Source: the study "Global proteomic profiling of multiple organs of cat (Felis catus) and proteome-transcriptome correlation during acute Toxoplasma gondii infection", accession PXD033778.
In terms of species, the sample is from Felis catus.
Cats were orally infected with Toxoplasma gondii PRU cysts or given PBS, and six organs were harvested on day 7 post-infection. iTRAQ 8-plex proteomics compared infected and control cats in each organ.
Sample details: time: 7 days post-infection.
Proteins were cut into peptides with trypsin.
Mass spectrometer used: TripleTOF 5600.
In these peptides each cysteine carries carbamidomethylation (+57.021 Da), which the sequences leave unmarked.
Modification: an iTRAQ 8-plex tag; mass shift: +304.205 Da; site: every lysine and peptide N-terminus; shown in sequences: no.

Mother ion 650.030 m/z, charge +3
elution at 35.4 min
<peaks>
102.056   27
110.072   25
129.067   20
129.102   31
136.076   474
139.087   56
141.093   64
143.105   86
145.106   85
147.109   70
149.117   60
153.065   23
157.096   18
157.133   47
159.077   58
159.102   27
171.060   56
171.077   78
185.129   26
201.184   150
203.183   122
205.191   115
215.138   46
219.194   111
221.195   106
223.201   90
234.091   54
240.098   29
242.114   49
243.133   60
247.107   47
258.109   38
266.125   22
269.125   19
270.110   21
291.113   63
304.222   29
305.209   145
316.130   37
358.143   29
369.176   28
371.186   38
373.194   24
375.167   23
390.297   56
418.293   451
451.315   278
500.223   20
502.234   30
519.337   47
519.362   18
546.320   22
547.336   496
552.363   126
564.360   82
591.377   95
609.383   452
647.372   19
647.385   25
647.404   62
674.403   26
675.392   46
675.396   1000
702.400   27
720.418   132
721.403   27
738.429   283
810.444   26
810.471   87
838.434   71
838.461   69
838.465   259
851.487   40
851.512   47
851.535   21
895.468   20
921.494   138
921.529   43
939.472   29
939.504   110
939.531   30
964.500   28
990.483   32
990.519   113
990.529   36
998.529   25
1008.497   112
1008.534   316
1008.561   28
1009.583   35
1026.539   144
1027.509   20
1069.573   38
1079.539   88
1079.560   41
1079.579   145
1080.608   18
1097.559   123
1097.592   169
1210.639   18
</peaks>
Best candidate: LEQYTSAIEGTK [99%]
Mods: only the fixed ones; Formula: C72[13C]14H142N20[15N]2O28; Bond coverage: 11 of 11; Protein: Caldesmon 1 (CALD1, A0ABI7WYJ1); Residues: 676-687; Taxon: Felis catus; Observed mass: 1947.068 Da; Order not shown by the fragments: none
Labelled peaks: 451.315 -> y(1), 552.363 -> y(2), 609.383 -> y(3), 738.429 -> y(4), 851.512 -> y(5), 1009.583 -> y(7), 418.293 -> b(1), 547.336 -> b(2), 675.396 -> b(3), 838.461 -> b(4), 939.504 -> b(5), 1026.539 -> b(6), 1097.592 -> b(7), 1210.639 -> b(8), 591.377 -> y(3)-18, 720.418 -> y(4)-18, 721.403 -> y(4)-17, 921.494 -> b(5)-18, 1008.534 -> b(6)-18, 1079.560 -> b(7)-18, 390.297 -> a(1), 519.337 -> a(2), 647.404 -> a(3), 1069.573 -> a(7), 157.133 -> AI-28 internal, 159.077 -> SA internal, 185.129 -> AI internal, 215.138 -> IE-28 internal, 240.098 -> EQ-18 internal, 243.133 -> IE internal, 258.109 -> EQ internal, 102.056 -> immonium E, 136.076 -> immonium Y, 305.209 -> tag ion